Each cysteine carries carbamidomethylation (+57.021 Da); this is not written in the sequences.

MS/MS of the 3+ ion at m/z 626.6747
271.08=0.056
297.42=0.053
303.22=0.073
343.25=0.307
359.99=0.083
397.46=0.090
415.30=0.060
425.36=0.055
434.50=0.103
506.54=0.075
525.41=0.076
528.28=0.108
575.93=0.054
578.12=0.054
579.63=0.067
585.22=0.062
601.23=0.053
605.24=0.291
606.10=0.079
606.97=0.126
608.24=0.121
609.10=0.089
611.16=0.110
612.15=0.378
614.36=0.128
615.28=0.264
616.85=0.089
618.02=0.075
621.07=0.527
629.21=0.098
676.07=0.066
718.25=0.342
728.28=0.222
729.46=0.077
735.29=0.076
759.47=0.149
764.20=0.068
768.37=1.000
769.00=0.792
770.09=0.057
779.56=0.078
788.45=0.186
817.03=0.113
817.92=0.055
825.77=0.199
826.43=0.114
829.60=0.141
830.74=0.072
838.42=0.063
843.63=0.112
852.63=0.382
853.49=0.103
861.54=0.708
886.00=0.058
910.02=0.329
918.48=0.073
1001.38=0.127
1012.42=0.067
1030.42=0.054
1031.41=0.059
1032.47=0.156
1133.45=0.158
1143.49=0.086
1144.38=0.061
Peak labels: y2 303.22 | b3 343.25 | b8^2 415.30 | y9^2 525.41 | b5 528.28 | y10^2 575.93 | precursor-H2O^3 621.07 | b6 or b13^2 629.21 | y12^2 676.07 | b7 728.28 | b7 iso1 729.46 | y5 735.29 | y14-H2O^2 759.47 | y14^2 768.37 | b15-H2O^2 779.56 | b15^2 788.45 | y15-H2O^2 817.03 | y15^2 826.43 | b8 829.60 | b8 iso1 830.74 | b16-H2O^2 843.63 | b16^2 852.63 | y16^2 861.54 | y7-NH3 918.48 | b11 1030.42 | b12 1143.49 | b12 iso1 1144.38
Candidate peptides:
  RADGQTVTGGSILYRQR: almost certain, 99%
Formula: C78H132N28O26
Theoretical neutral mass: 1876.9868 Da
Precursor error: +8.3 ppm
Explained intensity: 50%
Backbone bonds with an ion: 10 of 16
Protein: Large ribosomal subunit protein bL27 (rpmA, A0A2T5IR69)
Taxon: Trichococcus patagoniensis
Precursor neutral mass: 1877.002 Da

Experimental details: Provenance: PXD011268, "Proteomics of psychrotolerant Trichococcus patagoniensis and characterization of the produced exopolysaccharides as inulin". This sample is of Trichococcus patagoniensis origin. Digestion protease: trypsin. Peptides were fragmented with CID and the spectra were recorded on LTQ Orbitrap. Fragments were measured at unit resolution, so match them within 0.5 m/z.